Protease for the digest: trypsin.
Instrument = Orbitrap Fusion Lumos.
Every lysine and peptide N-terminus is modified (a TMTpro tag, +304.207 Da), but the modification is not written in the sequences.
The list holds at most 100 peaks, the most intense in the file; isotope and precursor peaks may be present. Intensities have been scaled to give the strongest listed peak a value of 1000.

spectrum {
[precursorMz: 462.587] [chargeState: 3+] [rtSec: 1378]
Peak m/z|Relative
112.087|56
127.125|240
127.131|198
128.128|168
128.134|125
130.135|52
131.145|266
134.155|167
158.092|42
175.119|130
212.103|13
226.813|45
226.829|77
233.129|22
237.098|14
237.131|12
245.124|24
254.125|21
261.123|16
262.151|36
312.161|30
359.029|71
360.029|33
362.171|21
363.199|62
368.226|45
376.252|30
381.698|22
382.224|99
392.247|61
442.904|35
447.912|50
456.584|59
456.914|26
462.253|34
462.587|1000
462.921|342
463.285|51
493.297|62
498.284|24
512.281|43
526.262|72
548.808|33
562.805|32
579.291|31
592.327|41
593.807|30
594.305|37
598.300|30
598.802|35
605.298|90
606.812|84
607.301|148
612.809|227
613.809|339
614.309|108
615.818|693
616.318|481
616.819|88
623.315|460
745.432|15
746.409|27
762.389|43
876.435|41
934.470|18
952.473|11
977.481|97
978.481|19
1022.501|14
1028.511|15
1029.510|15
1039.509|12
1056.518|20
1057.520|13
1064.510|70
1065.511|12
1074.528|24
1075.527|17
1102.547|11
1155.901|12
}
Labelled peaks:
- y1 +R, 175.119
- y2 +S, 262.151
- y3 +T, 363.199
- y4 +Y, 526.262
- y5 +P, 623.315
- y5^2, 312.161
- b1 +S, 392.247
- b2 +T, 493.297
- b4^2 +NR, 382.224
- b6^2 +PY, 512.281
- b7^2 +T, 562.805
- y1-17, 158.092
- y2-17, 245.124
- y6-17, 762.389
- y6-17^2, 381.698
- y7-17, 876.435
- y8-17, 977.481
- b4-18, 745.432
- b4-17, 746.409
- parent-18^3, 456.584
- parent^3, 462.587
- internal-PYT, 362.171
- immonium R-17, 112.087
- tag reporter, 127.125
- tag reporter, 127.131
- tag reporter, 128.128
- tag reporter, 128.134
- tag reporter, 130.135
- tag reporter, 131.145
- tag reporter, 134.155
- parent-18^3+i, 456.914
- parent^3+i, 462.921
- y8-17+i, 978.481
Match: STNRPYTSR
Probability: 0.99
Mods: only the fixed ones
Molecular formula: C52[13C]7H97N17[15N]2O19
Bonds covered: 7 of 8
Observed mass: 1384.739 Da